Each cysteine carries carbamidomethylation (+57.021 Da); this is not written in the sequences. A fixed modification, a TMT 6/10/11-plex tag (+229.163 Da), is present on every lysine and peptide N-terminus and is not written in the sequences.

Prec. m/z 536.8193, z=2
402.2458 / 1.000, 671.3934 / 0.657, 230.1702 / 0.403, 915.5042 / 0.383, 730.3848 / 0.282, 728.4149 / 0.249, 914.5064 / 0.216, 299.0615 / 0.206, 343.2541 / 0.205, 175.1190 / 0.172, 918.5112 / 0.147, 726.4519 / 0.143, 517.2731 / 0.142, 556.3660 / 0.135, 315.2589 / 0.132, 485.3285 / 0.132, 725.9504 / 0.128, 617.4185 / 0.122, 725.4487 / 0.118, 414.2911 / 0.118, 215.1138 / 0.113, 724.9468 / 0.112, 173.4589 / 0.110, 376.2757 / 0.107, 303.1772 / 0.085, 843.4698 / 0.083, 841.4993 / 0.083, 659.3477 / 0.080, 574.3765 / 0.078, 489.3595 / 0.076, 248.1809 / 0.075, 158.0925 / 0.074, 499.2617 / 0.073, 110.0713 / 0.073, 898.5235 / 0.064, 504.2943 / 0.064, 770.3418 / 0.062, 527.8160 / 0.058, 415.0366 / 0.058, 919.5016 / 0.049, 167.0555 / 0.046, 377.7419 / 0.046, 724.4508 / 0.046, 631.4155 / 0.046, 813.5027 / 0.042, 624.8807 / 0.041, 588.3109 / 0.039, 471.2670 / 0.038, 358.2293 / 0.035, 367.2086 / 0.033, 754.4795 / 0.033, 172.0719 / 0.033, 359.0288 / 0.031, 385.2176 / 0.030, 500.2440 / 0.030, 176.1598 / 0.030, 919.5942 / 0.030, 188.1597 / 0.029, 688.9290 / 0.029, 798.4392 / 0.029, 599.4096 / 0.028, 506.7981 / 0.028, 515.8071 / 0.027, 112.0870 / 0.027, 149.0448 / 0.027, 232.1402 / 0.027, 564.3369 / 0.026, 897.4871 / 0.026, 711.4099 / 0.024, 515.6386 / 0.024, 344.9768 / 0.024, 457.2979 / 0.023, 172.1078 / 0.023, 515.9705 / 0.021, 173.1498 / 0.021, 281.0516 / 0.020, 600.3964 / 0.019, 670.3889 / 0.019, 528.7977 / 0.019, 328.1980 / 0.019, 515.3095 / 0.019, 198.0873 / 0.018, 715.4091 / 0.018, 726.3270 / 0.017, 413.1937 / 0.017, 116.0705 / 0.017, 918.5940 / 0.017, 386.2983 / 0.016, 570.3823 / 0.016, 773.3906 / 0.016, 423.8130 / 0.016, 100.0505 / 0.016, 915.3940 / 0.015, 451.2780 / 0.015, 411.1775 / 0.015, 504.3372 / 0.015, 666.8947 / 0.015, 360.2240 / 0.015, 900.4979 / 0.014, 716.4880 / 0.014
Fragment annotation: imm R-NH3 (112.0870), y1-NH3 (158.0925), y1 (175.1190), y2-NH3 (215.1138), tag ion (230.1702), y2 (232.1402), a1 (315.2589), y3-NH3 (328.1980), b1 (343.2541), y4-NH3 (385.2176), a2 (386.2983), y4 (402.2458), b2 (414.2911), b3 (485.3285), y5-NH3 (500.2440), y5 (517.2731), p-H2O(2+) (527.8160), b4 (556.3660), y6 (588.3109), y7 (659.3477), b5 (671.3934), b6 (728.4149), y8 (730.3848), a7 (813.5027), b7 (841.4993), b8 (898.5235)
Peptide: IAAAN[Deamidated]GIGR
Certainty: near certain
Modified residues: deamidation on N5
Molecular formula: C43[13C]4H82N13[15N]O14
Monoisotopic mass: 1071.6239 Da
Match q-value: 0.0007
Protein: Phosphoglucomutase-1 (PGM1, P36871)
Residues: 77-85
Species: Homo sapiens
Neutral mass: 1071.624 Da
Order taken from the database: none

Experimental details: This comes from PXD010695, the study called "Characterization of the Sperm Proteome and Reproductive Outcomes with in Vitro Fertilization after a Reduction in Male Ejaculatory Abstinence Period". Taxonomy: Homo sapiens. Sample conditions: material: sperm from semen; clinical group: normal. Proteolysis: trypsin. Instrument: Orbitrap Fusion; fragmentation: HCD.